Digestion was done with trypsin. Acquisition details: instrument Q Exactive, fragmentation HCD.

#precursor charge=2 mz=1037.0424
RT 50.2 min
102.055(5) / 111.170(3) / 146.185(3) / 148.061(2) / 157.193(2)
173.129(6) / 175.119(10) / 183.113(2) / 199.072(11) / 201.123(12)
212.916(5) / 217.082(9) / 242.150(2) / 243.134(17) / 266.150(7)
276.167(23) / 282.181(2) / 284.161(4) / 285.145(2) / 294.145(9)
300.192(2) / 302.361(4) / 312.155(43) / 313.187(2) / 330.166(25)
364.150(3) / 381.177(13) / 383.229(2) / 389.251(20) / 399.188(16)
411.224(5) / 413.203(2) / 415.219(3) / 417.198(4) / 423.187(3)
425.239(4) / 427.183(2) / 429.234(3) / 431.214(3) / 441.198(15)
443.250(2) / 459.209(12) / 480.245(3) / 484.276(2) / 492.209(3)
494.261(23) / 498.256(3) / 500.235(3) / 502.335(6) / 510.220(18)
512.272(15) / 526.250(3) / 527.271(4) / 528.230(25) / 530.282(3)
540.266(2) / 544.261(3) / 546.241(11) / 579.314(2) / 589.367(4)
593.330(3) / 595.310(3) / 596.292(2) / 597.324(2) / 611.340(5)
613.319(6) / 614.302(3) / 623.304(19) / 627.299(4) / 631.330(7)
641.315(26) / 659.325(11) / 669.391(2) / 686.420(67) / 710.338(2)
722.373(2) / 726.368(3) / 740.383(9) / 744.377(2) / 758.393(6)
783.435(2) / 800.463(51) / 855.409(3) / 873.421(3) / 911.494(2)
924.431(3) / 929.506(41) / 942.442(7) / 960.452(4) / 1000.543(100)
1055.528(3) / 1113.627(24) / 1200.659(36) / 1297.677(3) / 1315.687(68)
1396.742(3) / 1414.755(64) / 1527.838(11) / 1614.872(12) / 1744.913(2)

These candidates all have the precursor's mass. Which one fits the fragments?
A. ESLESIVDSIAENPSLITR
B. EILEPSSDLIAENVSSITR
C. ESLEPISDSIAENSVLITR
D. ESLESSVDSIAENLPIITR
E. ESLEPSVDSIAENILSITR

A.

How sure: near certain
Peak identities: 175.119 [y1+], 276.167 [y2+], 389.251 [y3+], 502.335 [y4+], 589.367 [y5+], 686.420 [y6+], 800.463 [y7+], 929.506 [y8+], 1000.543 [y9+], 1113.627 [y10+], 1200.659 [y11+], 1315.687 [y12+], 1414.755 [y13+], 1527.838 [y14+], 1614.872 [y15+], 217.082 [b2+], 330.166 [b3+], 459.209 [b4+], 546.241 [b5+], 659.325 [b6+], 758.393 [b7+], 873.421 [b8+], 960.452 [b9+], 669.391 [y6-NH3+], 783.435 [y7-NH3+], 911.494 [y8-H2O+], 1297.677 [y12-H2O+], 1396.742 [y13-H2O+], 199.072 [b2-H2O+], 312.155 [b3-H2O+], 441.198 [b4-H2O+], 528.230 [b5-H2O+], 641.315 [b6-H2O+], 740.383 [b7-H2O+], 855.409 [b8-H2O+], 942.442 [b9-H2O+], 1055.528 [b10-H2O+], 102.055 [a1+], 431.214 [a4+], 631.330 [a6+], 173.129 [SL-CO internal], 183.113 [SL-H2O internal], 201.123 [SL internal], 243.134 [LE internal], 282.181 [SIV-H2O internal], 300.192 [SIV internal], 415.219 [SIVD internal], 417.198 [SLES internal], 429.234 [ESIV internal], 443.250 [LESI internal]